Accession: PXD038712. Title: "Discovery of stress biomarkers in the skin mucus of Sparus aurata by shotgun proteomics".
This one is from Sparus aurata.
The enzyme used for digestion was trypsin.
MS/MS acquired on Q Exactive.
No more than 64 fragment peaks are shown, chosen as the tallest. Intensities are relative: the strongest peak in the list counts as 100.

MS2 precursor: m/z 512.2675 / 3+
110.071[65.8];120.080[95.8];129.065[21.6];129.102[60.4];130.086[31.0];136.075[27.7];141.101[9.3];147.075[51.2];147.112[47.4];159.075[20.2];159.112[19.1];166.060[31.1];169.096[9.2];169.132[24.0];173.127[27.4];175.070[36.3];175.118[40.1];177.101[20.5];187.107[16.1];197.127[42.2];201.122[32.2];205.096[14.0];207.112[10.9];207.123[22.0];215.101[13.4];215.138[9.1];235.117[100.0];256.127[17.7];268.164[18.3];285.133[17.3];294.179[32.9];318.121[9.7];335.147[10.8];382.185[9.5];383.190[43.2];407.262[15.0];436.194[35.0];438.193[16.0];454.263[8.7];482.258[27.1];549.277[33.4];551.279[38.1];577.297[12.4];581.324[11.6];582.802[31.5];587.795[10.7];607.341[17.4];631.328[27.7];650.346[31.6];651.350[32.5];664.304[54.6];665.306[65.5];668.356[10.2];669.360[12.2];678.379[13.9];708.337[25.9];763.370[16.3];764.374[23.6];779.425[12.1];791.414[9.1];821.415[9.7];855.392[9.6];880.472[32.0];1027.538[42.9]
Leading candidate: SSVPHFTTAAELFK [0.99]
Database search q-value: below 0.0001
Source protein: Protein disulfide-isomerase A5 (PDIA5, A0A671XHK1)
Residues: 465-478
Taxon: Sparus aurata
Precursor neutral mass: 1533.781 Da
What each peak is:
110.071[65.8] [imm(H)];120.080[95.8] [imm(F)];129.065[21.6] [?];129.102[60.4] [y1-H2O];130.086[31.0] [y1-NH3];136.075[27.7] [?];141.101[9.3] [?];147.075[51.2] [a2];147.112[47.4] [y1];159.075[20.2] [?];159.112[19.1] [?];166.060[31.1] [?];169.096[9.2] [?];169.132[24.0] [?];173.127[27.4] [?];175.070[36.3] [b2];175.118[40.1] [?];177.101[20.5] [?];187.107[16.1] [?];197.127[42.2] [?];201.122[32.2] [?];205.096[14.0] [?];207.112[10.9] [?];207.123[22.0] [?];215.101[13.4] [?];215.138[9.1] [?];235.117[100.0] [?];256.127[17.7] [b3-H2O];268.164[18.3] [?];285.133[17.3] [?];294.179[32.9] [y2];318.121[9.7] [?];335.147[10.8] [?];382.185[9.5] [int(PHF)];383.190[43.2] [?];407.262[15.0] [y3];436.194[35.0] [?];438.193[16.0] [?];454.263[8.7] [?];482.258[27.1] [?];549.277[33.4] [?];551.279[38.1] [?];577.297[12.4] [?];581.324[11.6] [?];582.802[31.5] [y10 2+];587.795[10.7] [?];607.341[17.4] [y5];631.328[27.7] [y11 2+];650.346[31.6] [?];651.350[32.5] [?];664.304[54.6] [?];665.306[65.5] [?];668.356[10.2] [?];669.360[12.2] [?];678.379[13.9] [y6];708.337[25.9] [?];763.370[16.3] [?];764.374[23.6] [?];779.425[12.1] [y7];791.414[9.1] [?];821.415[9.7] [?];855.392[9.6] [?];880.472[32.0] [y8];1027.538[42.9] [y9]